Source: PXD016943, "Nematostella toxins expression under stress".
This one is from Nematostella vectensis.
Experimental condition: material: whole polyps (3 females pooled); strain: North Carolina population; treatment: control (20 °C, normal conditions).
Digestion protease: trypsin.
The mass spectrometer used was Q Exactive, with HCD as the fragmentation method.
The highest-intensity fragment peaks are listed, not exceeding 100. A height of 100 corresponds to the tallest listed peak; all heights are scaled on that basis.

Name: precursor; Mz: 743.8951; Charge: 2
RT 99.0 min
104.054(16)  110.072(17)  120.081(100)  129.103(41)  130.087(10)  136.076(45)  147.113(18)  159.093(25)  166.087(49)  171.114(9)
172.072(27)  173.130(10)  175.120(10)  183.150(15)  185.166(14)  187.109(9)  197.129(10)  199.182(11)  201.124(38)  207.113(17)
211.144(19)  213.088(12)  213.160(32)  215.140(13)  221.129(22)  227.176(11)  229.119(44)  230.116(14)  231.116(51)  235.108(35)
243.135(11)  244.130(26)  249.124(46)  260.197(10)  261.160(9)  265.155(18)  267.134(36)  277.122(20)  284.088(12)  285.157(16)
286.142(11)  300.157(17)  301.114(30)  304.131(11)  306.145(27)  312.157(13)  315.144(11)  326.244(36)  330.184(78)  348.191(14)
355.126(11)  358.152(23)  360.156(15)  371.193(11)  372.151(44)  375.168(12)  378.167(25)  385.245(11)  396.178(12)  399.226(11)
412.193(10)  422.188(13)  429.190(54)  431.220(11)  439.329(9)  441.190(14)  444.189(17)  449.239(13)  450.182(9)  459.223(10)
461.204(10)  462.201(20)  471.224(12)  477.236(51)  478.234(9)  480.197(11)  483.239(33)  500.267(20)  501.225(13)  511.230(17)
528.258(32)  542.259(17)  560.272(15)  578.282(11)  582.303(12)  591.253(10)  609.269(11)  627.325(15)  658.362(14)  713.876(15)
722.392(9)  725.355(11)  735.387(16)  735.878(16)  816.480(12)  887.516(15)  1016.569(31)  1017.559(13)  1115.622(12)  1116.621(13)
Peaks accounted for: [(129.10, "y1-H2O"), (130.09, "y1-NH3"), (147.11, "y1"), (172.07, "b1"), (260.20, "y2"), (284.09, "b2-NH3"), (301.11, "b2"), (355.13, "b3-NH3"), (372.15, "b3"), (471.22, "b4"), (500.27, "y9-NH3 2+"), (658.36, "y12 2+"), (735.39, "prec-NH3 2+"), (816.48, "y7"), (887.52, "y8"), (1016.57, "y9"), (1115.62, "y10"), (1116.62, "y10 M+1")]
Hits:
#1 (carb)-QEAVEAAKDELLK, probability 40%